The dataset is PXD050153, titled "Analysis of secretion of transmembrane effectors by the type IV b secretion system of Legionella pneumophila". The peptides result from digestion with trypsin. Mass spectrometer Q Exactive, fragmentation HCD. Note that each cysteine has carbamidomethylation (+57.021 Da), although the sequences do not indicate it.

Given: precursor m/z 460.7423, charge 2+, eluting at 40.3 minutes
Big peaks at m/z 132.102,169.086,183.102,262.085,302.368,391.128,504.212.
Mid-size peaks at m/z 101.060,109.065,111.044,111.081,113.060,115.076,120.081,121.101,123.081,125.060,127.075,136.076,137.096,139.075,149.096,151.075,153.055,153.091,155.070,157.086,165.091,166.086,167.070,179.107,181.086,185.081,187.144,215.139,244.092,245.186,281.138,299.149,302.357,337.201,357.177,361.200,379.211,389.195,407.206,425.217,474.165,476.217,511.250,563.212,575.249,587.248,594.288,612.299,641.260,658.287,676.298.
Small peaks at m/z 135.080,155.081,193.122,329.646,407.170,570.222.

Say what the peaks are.
132.102 y1 +L
245.186 y2 +L
262.085 b2 +M[Oxidation]N
391.128 b3 +E
504.212 b4 +I
575.249 b5 +A
676.298 b6 +T
511.250 b5-CH4SO
612.299 b6-CH4SO
658.287 b6-H2O
476.217 a4
357.177 internal NEI

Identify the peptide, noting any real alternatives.
M[Oxidation]NEIATLL
Est. probability: 99%

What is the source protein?
Patatin (I8Y58_002016, A0AAN5R5J2), residues 274 to 281; it is shared, with other genes numbering 5.